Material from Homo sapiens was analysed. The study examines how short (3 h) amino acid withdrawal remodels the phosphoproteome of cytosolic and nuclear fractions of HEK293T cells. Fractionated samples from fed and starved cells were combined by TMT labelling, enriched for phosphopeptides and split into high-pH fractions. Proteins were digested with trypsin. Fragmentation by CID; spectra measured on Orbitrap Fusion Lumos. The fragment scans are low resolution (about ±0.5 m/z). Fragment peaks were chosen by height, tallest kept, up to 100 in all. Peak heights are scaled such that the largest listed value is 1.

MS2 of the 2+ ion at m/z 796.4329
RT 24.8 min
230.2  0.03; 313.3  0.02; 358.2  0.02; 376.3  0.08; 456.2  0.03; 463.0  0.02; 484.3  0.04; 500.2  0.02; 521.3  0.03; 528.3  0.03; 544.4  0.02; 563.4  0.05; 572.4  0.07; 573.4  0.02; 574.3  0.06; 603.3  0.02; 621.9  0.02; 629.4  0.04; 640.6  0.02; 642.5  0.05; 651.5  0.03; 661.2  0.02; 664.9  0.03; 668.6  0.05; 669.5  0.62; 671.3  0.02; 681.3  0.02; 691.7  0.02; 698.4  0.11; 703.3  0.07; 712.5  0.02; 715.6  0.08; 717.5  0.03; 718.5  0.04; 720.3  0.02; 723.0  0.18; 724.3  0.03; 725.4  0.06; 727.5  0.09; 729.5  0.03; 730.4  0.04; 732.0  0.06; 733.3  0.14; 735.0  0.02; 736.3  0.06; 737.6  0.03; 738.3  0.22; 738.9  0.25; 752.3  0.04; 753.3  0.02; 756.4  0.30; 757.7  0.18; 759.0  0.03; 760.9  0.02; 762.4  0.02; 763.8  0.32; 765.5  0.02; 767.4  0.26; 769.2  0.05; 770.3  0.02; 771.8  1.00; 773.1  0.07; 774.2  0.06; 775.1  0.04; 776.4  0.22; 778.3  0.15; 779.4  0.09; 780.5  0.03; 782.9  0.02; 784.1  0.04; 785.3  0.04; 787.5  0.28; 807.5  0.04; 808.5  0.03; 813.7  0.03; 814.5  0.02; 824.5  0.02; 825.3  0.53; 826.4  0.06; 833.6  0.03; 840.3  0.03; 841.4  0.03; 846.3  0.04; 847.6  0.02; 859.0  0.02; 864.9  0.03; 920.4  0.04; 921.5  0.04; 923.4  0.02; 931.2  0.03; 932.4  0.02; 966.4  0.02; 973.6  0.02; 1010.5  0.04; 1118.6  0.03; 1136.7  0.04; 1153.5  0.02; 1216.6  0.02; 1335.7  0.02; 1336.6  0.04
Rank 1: [+229.1629]-QGLNNS[+79.9663]PPVK[+229.1629]
Match probability: 0.99
Alternative assignments: none found
Mods: a TMT 6/10/11-plex tag on the N-terminus, phosphorylation on S6 and a TMT 6/10/11-plex tag on K10 | Calculated monoisotopic mass: 1590.8537 Da | Precursor error: -1.5 ppm | Explained intensity: 31% | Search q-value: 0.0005 | Protein's organism: Homo sapiens | Precursor neutral mass: 1590.851 Da
Identified fragments: 376.3 y1 | 528.3 b3 | 572.4 y3 | 573.4 y3 13C | 642.5 b4 | 651.5 y4-H2O | 669.5 y4 | 738.3 b5-H2O or y5-H3PO4 | 756.4 b5 | 787.5 precursor-H2O++ | 825.3 b6-H3PO4 | 826.4 b6-H3PO4 13C | 923.4 b6 | 932.4 y6-H2O | 966.4 y7-H3PO4 | 1118.6 b9-H3PO4 | 1136.7 y9-H3PO4